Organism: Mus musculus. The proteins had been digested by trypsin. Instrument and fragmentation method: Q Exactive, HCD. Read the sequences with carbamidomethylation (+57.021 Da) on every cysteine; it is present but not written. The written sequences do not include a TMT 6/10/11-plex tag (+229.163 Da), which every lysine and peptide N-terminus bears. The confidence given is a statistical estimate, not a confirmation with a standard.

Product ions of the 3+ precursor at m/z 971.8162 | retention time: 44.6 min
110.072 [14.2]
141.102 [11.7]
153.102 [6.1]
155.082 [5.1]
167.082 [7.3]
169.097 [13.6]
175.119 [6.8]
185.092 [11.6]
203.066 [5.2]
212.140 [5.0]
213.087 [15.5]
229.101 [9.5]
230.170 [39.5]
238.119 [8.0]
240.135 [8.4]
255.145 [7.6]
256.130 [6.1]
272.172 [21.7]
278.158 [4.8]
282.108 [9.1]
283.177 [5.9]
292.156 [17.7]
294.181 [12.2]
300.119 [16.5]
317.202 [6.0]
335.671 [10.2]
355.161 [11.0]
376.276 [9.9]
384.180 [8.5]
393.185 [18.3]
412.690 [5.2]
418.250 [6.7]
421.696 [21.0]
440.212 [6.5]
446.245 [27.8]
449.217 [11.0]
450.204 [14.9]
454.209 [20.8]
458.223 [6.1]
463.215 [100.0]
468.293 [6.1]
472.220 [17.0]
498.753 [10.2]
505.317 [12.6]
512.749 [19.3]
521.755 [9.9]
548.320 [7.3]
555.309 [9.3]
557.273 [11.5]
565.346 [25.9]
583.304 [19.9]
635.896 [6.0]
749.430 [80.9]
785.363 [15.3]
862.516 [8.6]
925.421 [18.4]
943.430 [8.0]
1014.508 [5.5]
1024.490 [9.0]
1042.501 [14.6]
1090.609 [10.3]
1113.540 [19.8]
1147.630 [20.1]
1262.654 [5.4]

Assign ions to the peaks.
175.119 y1 +R, 272.172 y2 +P, 468.293 y4 +PV, 565.346 y5 +P, 283.177 y5^2, 749.430 y7 +PS, 862.516 y8 +L, 1090.609 y10 +PM, 1147.630 y11 +G, 1262.654 y12 +D, 317.202 b1 +S, 446.245 b2 +E, 583.304 b3 +H, 292.156 b3^2, 335.671 b4^2 +S, 785.363 b5 +N(+0.98), 393.185 b5^2, 421.696 b6^2 +G, 943.430 b7 +T, 472.220 b7^2, 1042.501 b8 +V, 521.755 b8^2, 1113.540 b9 +A, 557.273 b9^2, 255.145 y2-NH3, 548.320 y5-NH3, 384.180 b5-H2O^2, 412.690 b6-H2O^2, 925.421 b7-H2O, 463.215 b7-H2O^2, 1024.490 b8-H2O, 512.749 b8-H2O^2, 418.250 a2, 555.309 a3, 1014.508 a8, 141.102 internal AP-CO, 155.082 internal GP, 167.082 internal SP-H2O, 169.097 internal AP, 185.092 internal SP, 203.066 internal SN(+0.98), 213.087 internal PD, 229.101 internal PM, 238.119 internal SPA-H2O, 240.135 internal PAA, 256.130 internal SPA, 282.108 internal PDS-H2O, 294.181 internal PPV, 300.119 internal PDS, 355.161 internal PAAD, 110.072 Imm-H, 230.170 intact tag

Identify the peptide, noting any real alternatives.
SEHSN(+0.98)GTVAPDSPAADGPMLPSPPVPR
Probability correct: 99%

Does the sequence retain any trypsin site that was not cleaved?
The peptide contains none.

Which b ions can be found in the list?
b1, b2, b3, b4, b5, b6, b7, b8 and b9.

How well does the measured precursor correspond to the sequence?
Error +3.1 ppm vs. calculated m/z 971.8132.

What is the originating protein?
Junctophilin-2 (Jph2, Q9ET78), residues 168 to 194.